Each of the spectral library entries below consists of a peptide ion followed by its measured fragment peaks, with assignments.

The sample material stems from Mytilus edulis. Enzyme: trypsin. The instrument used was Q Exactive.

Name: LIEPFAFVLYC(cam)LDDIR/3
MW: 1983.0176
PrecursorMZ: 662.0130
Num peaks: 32
137.059 6
139.075 8
153.091 8
169.084 8
175.118 14 y1
180.956 7
199.180 16 a2
217.133 21 internal-PF-CO
227.175 20 b2
245.128 15 internal-PF
269.336 9
288.201 100 y2
289.173 11
293.138 8
293.548 9
293.867 9
312.152 9
316.165 42 internal-PFA
330.754 10
430.176 11
463.232 12 internal-PFAF
518.253 14 y4
525.591 10
611.748 10
631.340 43 y5
672.475 12
791.365 73 y6
954.430 84 y7
1067.513 37 y8
1114.307 14
1176.042 16
1188.605 13
Est. probability: 99%

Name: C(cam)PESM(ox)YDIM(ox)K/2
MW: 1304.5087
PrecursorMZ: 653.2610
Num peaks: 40
102.055 34 immonium E
110.071 55
129.102 100 y1-H2O
130.086 39 y1-NH3
133.043 44 a1
136.075 49 immonium Y
139.086 25
147.112 54 y1
175.118 35
183.076 19
199.107 19
201.087 20
213.068 43
227.101 19
230.148 22 y2-CH4SO
241.064 35
258.089 24 b2
294.147 48 y2
330.129 25
387.131 65 b3
407.231 29 y3
522.261 20 y4
529.306 44
541.244 29
612.254 21
621.325 27 y5-CH4SO
642.333 22
685.319 20 y5
704.359 20
768.356 20 y6-CH4SO
787.394 20
791.385 27
855.391 43 y7-CH4SO
856.405 14
887.400 19
899.284 23 b7
919.380 22 y7
920.415 25
984.430 32 y8-CH4SO
1020.536 18
Est. probability: 99%

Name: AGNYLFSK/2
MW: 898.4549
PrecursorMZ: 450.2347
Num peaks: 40
70.065 24
72.081 30
74.060 10
84.045 14
84.081 28 immonium K-NH3
86.097 78 immonium L/I
87.055 17 immonium N
101.071 15 a2
102.055 5
110.071 22
120.080 100 immonium F
129.066 12 b2
129.102 25 y1-H2O
130.086 12 y1-NH3
136.075 37 immonium Y
143.117 8
147.112 16 y1
175.118 15
177.102 55
200.138 11
205.096 8
207.112 10 internal-FS-CO
234.144 17 y2
235.107 4 internal-FS
243.107 6 b3
267.148 6
361.195 8
381.212 24 y3
391.194 7 internal-NYL
403.198 6
444.232 3
494.297 12 y4
508.233 6
537.280 3
545.282 8
604.337 9
632.312 32
657.354 4 y5
696.314 16
828.423 4 y7
Est. probability: 99%